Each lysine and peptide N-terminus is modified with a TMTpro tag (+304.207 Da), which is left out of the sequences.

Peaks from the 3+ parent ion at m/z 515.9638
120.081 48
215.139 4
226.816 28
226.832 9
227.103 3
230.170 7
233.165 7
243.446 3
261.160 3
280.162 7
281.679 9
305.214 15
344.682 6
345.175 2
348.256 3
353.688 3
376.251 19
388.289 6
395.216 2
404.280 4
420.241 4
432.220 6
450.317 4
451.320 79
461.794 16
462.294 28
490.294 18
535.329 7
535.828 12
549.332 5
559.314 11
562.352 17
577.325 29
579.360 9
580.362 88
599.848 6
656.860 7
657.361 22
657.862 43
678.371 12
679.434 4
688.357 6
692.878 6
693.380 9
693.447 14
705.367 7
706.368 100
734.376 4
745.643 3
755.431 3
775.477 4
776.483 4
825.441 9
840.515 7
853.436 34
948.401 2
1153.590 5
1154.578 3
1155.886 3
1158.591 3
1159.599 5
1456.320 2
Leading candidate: ANSEFLEK
Confidence: 99%
PTMs: only the fixed ones; Monoisotopic mass: 1544.8696 Da; Explained intensity: 66%; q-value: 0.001; Protein match: Putative disulphide-isomerase (Bd1341, Q6MNB8); Protein positions: 364-371; Protein's organism: Bdellovibrio bacteriovorus; Observed mass: 1544.870 Da
Peak assignments:
m/z 120.081: imm. F
m/z 233.165: int(FL-CO)
m/z 261.160: int(FL)
m/z 281.679: y2-H2O++
m/z 305.214: intact tag
m/z 348.256: a1+
m/z 376.251: b1+
m/z 451.320: y1+
m/z 462.294: a2+
m/z 490.294: b2+
m/z 549.332: a3+
m/z 559.314: b3-H2O+
m/z 562.352: y2-H2O+
m/z 577.325: b3+
m/z 580.362: y2+
m/z 678.371: a4+
m/z 688.357: b4-H2O+
m/z 693.447: y3+
m/z 706.368: b4+
m/z 825.441: a5+
m/z 840.515: y4+
m/z 853.436: b5+

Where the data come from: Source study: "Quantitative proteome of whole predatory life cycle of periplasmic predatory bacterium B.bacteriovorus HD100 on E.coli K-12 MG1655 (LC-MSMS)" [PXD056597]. The biological source of the sample is Bdellovibrio bacteriovorus HD100. Sample details: strain: HD100 and K-12 MG1655; material: cell pellet; genotype: wild type; medium: Ca/HEPES buffer. The sample was digested using trypsin. Data were collected on Orbitrap Fusion Lumos.